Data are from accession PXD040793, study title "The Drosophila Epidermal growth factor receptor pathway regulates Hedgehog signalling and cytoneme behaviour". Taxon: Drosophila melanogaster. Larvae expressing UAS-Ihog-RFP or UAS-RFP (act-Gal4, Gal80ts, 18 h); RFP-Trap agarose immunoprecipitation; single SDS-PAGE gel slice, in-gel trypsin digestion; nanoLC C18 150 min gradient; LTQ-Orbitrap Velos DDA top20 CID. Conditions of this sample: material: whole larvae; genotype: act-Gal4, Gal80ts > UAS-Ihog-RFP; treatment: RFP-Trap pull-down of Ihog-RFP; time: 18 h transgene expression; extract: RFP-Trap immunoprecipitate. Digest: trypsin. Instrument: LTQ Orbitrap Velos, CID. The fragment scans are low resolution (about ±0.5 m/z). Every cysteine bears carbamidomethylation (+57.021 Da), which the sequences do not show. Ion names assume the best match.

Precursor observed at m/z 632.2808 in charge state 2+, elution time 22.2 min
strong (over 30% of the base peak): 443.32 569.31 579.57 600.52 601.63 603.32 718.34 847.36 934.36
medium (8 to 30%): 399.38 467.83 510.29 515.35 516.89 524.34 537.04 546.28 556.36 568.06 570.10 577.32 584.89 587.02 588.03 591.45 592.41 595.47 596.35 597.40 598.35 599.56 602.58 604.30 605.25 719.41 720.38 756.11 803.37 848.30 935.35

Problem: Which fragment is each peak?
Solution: 443.32 [y4], 603.32 [y5 +C], 718.34 [y6 +D], 847.36 [y7 +E], 934.36 [y8 +S], 467.83 [y8(2+)], 524.34 [y9(2+) +L], 546.28 [b5], 803.37 [b7-H2O], 604.30 [y5+i], 719.41 [y6+i], 848.30 [y7+i], 935.35 [y8+i]

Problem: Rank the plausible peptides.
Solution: ESLSEDCPQAK
P(correct): 0.99

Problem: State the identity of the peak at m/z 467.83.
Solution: At m/z 467.83: y8(2+), corresponding to the last 8 residues (SEDCPQAK), charge 2+.

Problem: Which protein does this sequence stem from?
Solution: AT20832p (CG16898, Q8T8W7), residues 68 to 78 (shared; other genes: 1).

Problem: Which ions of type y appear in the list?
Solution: y4, y5, y6, y7, y8 and y9.

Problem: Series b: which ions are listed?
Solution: b5.